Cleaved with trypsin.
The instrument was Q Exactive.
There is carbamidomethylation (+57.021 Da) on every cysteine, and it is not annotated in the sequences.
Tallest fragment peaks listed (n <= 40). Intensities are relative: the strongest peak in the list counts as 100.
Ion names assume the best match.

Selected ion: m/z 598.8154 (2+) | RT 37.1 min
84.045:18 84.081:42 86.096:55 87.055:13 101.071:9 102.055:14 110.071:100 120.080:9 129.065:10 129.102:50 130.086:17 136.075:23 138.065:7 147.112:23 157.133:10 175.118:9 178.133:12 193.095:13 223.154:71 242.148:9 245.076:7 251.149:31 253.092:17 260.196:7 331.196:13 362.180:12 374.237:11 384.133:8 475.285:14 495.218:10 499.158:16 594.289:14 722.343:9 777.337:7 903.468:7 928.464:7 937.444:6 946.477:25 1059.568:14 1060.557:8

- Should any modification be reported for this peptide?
  No, none.

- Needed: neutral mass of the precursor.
  The calculation (m/z − 1.00728) × 2 returns 1195.616 Da.

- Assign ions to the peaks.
  147.112 (y1 +K); 260.196 (y2 +L); 374.237 (y3 +N); 475.285 (y4 +T); 946.477 (y8); 1059.568 (y9 +I); 251.149 (b2 +HI); 495.218 (b4 +ED); 594.289 (b5 +V); 722.343 (b6 +Q); 937.444 (b8 +TN); 129.102 (y1-H2O); 130.086 (y1-NH3); 928.464 (y8-H2O); 362.180 (b3-H2O); 223.154 (a2); 245.076 (int. ED); 84.045 (immonium E-H2O); 84.081 (immonium K-NH3); 86.096 (immonium L/I); 87.055 (immonium N); 101.071 (immonium Q); 102.055 (immonium E); 110.071 (immonium H)

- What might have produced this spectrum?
  HIEDVQTNLK
Est. probability: 99%

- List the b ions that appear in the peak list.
  b2, b4, b5, b6 and b8.

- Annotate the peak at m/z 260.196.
  The ion at m/z 260.196 is y2, corresponding to the last 2 residues (LK), charge 1+.

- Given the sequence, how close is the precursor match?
  A theoretical m/z of 598.8171 puts the error at -2.9 ppm.

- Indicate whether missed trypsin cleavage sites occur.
  Missed sites: 0.